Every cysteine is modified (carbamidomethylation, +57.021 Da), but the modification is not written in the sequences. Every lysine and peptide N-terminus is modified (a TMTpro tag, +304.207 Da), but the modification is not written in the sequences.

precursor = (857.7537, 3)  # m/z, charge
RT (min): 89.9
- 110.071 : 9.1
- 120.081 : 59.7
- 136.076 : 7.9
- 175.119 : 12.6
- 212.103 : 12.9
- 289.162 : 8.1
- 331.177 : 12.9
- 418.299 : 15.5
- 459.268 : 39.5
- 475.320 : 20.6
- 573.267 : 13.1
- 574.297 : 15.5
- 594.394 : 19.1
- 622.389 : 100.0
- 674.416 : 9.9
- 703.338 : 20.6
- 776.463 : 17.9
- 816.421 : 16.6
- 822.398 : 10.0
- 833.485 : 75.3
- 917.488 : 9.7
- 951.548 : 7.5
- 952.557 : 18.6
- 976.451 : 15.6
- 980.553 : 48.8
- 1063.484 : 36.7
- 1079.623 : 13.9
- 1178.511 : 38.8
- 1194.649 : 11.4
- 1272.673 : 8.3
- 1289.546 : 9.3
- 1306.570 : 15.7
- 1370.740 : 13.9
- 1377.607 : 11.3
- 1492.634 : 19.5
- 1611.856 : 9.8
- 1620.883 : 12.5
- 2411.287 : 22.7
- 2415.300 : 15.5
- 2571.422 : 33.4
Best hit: LGFPGGFVDAQDSCLEDGLNR
Conf.: near certain
PTMs: only the fixed ones
Theoretical neutral mass: 2570.2396 Da
Error: -0.1 ppm
Matched intensity: 79%
Bond coverage: 18 of 20
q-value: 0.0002
Precursor neutral mass: 2570.239 Da
Stretches of unproven order: P4-G5, G18-L19
Ion assignments:
* 622.389 = b3
* 833.485 = b6
* 120.081 = imm. F
* 980.553 = b7
* 459.268 = y4
* 1178.511 = y10
* 1063.484 = y9
* 475.320 = b2
* 703.338 = y6
* 1492.634 = y13
* 594.394 = a3
* 952.557 = a7
* 776.463 = b5
* 816.421 = y7
* 1306.570 = y11
* 976.451 = y8
* 418.299 = b1
* 574.297 = y5
* 1079.623 = b8
* 573.267 = internal PGGFVD
* 212.103 = internal PGG
* 175.119 = y1
* 1194.649 = b9
* 1377.607 = y12
* 1289.546 = y11-NH3
* 289.162 = y2

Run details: Organism: Rattus norvegicus. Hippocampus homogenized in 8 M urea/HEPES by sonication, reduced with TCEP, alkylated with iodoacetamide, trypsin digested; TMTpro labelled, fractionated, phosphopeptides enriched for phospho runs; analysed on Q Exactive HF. Recorded for this sample: material: hippocampus; time: aged (70 weeks old at start); tmt mix: ethanol gavage and water gavage rats; fraction: 1. Digestion enzyme: trypsin. The mass spectrometer used for acquisition was Q Exactive HF.